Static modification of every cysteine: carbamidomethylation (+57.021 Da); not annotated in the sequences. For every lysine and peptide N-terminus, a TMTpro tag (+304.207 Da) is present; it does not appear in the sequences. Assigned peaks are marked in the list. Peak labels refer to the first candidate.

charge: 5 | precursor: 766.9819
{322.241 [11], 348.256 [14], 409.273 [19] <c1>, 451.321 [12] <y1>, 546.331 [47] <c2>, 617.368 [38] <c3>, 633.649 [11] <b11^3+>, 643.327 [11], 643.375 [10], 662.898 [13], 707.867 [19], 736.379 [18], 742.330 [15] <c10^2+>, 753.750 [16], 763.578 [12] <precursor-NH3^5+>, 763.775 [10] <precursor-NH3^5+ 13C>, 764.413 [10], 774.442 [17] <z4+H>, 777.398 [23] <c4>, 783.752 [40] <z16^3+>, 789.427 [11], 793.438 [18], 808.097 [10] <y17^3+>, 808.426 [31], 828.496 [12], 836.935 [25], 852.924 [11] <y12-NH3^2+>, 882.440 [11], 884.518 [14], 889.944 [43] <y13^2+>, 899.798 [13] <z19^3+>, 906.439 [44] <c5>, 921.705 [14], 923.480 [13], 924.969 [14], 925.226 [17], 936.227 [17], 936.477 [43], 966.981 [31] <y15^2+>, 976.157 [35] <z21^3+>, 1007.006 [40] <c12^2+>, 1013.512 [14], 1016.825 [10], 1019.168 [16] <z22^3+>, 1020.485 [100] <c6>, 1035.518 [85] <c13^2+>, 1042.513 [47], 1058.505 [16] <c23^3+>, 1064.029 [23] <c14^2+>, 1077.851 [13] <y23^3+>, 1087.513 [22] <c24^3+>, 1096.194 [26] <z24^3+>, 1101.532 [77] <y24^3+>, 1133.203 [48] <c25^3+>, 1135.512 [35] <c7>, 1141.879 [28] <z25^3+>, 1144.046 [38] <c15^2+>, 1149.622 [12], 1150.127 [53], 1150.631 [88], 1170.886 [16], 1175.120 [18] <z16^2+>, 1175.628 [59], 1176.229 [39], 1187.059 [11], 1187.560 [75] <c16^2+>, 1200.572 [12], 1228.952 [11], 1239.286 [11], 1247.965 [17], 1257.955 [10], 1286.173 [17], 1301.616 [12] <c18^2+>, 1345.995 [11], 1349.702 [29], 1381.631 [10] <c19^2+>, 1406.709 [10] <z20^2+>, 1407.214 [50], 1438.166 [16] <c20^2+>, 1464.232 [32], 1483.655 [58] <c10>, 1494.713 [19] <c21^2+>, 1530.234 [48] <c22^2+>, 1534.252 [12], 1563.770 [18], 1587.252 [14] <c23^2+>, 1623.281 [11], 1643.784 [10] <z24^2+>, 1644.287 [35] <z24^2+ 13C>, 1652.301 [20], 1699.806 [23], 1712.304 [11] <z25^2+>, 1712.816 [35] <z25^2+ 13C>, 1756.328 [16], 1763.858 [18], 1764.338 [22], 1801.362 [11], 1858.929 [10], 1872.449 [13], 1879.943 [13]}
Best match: SHACENDQYGKPGGCSDICLLANSHK, probability 0.99
Mods: only the fixed ones | Calculated monoisotopic mass: 3829.8756 Da | Mass error: -0.6 ppm | Intensity explained: 55% | Backbone bonds with an ion: 23 of 25 | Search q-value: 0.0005 | Species: Homo sapiens | Neutral mass: 3829.873 Da

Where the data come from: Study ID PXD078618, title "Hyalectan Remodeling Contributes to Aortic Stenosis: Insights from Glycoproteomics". Taxon: Homo sapiens. Glycoproteomic profiling of human aortic valve leaflets to study extracellular matrix and proteoglycan (hyalectan) remodeling in calcific aortic valve disease. Control valves from transplant donors were compared with noncalcified and calcified regions of diseased valves, multiplexed by TMTpro labelling with a pooled reference channel. Recorded for this sample: material: aortic valve leaflet; extract: guanidine HCl extract, glycopeptide enriched (HILIC-Z); multiplexed groups: control valve, noncalcified and calcified regions of diseased valve, pooled reference. The peptides result from digestion with trypsin. The peptide ions were fragmented by EThcD; the mass spectrometer was Orbitrap Ascend.